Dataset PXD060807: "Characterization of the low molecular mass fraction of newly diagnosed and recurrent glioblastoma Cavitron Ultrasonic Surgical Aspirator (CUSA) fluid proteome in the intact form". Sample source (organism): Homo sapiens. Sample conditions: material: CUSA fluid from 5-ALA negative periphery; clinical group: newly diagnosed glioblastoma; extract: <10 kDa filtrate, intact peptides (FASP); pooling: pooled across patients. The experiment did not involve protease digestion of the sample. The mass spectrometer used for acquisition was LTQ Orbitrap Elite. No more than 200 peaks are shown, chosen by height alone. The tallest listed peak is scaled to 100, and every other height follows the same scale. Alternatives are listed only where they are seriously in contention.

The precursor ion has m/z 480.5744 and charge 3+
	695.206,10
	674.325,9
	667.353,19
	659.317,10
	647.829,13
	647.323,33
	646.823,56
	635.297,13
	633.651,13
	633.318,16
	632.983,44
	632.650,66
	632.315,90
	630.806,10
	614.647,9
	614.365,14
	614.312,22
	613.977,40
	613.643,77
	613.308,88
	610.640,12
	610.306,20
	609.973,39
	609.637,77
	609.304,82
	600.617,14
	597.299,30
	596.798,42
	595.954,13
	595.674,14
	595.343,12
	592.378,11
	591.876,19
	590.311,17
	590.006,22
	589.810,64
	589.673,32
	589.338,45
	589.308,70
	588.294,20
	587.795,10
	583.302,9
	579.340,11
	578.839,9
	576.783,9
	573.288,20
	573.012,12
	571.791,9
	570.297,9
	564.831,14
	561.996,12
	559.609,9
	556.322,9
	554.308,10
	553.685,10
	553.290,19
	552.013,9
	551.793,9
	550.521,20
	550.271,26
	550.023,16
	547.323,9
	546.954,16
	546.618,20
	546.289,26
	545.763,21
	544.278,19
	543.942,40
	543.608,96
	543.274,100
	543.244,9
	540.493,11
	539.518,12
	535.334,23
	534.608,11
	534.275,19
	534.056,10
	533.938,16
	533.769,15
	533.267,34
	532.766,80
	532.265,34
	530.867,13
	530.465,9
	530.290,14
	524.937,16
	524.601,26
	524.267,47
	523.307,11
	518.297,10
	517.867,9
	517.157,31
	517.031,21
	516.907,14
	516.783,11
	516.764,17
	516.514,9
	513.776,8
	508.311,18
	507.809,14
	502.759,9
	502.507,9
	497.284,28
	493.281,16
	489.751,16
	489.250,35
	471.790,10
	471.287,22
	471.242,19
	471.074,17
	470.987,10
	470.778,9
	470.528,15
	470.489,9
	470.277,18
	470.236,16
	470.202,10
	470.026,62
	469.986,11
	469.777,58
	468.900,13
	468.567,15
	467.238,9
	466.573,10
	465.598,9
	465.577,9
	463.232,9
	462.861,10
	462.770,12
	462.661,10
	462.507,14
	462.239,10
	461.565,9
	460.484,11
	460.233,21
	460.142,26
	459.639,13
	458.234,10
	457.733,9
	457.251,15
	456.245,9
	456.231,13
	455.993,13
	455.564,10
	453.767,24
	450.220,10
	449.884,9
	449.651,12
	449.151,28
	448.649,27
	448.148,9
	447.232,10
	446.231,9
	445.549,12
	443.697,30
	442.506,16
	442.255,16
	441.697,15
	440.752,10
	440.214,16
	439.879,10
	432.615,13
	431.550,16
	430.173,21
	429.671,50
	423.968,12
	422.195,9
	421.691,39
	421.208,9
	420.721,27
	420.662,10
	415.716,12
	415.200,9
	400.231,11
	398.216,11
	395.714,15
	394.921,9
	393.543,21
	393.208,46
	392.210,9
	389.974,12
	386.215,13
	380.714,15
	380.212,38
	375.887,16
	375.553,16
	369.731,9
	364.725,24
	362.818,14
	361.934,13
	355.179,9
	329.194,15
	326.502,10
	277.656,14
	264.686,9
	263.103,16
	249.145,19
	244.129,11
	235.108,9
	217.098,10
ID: FDLSHGSAQVKGHG
Confidence: very likely
Calculated mass: 1438.6953 Da
Error: +4.2 ppm
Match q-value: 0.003
Matched peaks:
- 235.108: a2
- 249.145: y5++
- 263.103: b2
- 392.210: y8++
- 393.208: y12+++
- 393.543: y12+++ M+1
- 398.216: y4
- 420.721: y9++
- 431.550: y13+++
- 489.250: y10++
- 489.751: y10++ M+1
- 497.284: y5
- 532.766: y11++
- 533.267: y11++ M+1
- 533.769: y11++ M+2
- 534.275: y11++ M+3
- 589.308: y12++
- 589.810: y12++ M+1
- 590.311: y12++ M+2
- 646.823: y13++
- 647.323: y13++ M+1
- 647.829: y13++ M+2
- 674.325: b13-NH3++